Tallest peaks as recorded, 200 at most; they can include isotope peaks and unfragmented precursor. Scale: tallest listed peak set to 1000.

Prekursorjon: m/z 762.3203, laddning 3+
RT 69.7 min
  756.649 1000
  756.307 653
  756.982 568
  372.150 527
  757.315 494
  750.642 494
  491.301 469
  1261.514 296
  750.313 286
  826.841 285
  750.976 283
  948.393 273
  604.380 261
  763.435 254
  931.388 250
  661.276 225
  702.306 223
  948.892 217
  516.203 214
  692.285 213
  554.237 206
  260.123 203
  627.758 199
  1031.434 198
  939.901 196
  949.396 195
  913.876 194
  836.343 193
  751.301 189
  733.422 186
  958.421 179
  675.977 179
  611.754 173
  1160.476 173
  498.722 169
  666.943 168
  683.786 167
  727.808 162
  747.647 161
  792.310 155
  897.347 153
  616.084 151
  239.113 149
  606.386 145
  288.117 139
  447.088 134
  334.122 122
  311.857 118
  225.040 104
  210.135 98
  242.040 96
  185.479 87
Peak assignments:
372.150	y3 +HSE
516.203	y5 +GS
702.306	y7 +SV
1031.434	y10 +EAE
1160.476	y11 +E
1261.514	y12 +T
288.117	b2 +(cam)-TE
750.313	b6
627.758	b10^2
692.285	b11^2 +E
727.808	b12^2 +A
792.310	b13^2 +E
913.876	b16^2 +SVG
554.237	b9-H2O^2
826.841	b14-H2O^2
948.393	b17-H2O^2
260.123	a2
756.307	precursor-H2O^3
756.649	precursor-NH3^3
239.113	int HT
756.982	precursor-NH3^3+i
757.315	precursor-NH3^3+2i
948.892	b17-H2O^2+i
949.396	b17-H2O^2+2i
Peptide call: (cam)-TEHTHSHHTEEAESVGSHSE
How sure: 25%
Other candidates: TEH(cam)THSHHTEEAESVGSHSE (10%); TEHTH(cam)SHHTEEAESVGSHSE (10%); TE(cam)HTHSHHTEEAESVGSHSE (10%)
Too few site-determining ions to place the modification firmly.

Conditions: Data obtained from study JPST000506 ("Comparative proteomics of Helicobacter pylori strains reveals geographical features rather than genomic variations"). Conditions of this sample: organism: Helicobacter pylori. The proteins underwent trypsin digestion.